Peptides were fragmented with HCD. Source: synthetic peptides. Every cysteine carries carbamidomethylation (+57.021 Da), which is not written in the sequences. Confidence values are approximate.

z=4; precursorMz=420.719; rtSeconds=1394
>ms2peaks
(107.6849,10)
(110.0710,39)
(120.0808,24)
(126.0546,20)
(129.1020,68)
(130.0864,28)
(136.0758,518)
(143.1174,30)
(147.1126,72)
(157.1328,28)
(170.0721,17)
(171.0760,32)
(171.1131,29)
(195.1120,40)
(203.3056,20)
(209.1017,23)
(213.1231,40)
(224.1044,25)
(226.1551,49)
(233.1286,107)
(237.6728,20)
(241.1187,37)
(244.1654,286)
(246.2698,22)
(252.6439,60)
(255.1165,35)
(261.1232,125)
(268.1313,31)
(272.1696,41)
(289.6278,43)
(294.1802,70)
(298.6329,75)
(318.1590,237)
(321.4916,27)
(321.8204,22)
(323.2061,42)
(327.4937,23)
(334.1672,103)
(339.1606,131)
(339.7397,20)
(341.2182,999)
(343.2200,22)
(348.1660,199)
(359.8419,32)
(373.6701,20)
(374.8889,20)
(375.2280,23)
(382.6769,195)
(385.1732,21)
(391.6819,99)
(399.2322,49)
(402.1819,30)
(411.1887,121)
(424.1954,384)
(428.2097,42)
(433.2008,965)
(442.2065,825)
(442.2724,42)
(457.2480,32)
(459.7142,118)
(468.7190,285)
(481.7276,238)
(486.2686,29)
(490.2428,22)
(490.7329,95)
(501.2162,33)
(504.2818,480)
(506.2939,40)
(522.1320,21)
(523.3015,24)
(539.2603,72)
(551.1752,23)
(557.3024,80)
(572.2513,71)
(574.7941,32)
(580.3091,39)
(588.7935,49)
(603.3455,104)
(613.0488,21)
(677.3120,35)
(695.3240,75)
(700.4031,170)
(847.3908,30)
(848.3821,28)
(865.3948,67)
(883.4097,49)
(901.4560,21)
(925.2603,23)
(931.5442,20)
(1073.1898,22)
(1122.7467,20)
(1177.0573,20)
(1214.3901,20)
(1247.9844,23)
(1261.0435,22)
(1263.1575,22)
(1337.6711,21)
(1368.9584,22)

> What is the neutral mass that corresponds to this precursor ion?
That works out to 1678.847 Da: (m/z − 1.00728) × 4.

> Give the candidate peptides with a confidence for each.
HAYHSVSTPPVYPPK
Reliability: almost certain

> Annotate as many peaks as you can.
[(147.1126, "y1"), (244.1654, "y2"), (341.2182, "y3"), (171.1131, "y3^2+"), (504.2818, "y4"), (252.6439, "y4^2+"), (603.3455, "y5"), (700.4031, "y6"), (399.2322, "y7^2+"), (209.1017, "b2"), (255.1165, "b4^2+"), (298.6329, "b5^2+"), (695.3240, "b6"), (348.1660, "b6^2+"), (391.6819, "b7^2+"), (883.4097, "b8"), (442.2065, "b8^2+"), (490.7329, "b9^2+"), (327.4937, "b9^3+"), (539.2603, "b10^2+"), (359.8419, "b10^3+"), (588.7935, "b11^2+"), (129.1020, "y1-H2O"), (130.0864, "y1-NH3"), (226.1551, "y2-H2O"), (323.2061, "y3-H2O"), (486.2686, "y4-H2O"), (289.6278, "b5-H2O^2+"), (677.3120, "b6-H2O"), (339.1606, "b6-H2O^2+"), (382.6769, "b7-H2O^2+"), (865.3948, "b8-H2O"), (433.2008, "b8-H2O^2+"), (481.7276, "b9-H2O^2+"), (195.1120, "internal PP"), (233.1286, "internal YP-CO"), (261.1232, "internal YP"), (294.1802, "internal PPV"), (457.2480, "internal PPVY"), (110.0710, "imm(H)"), (136.0758, "imm(Y)")]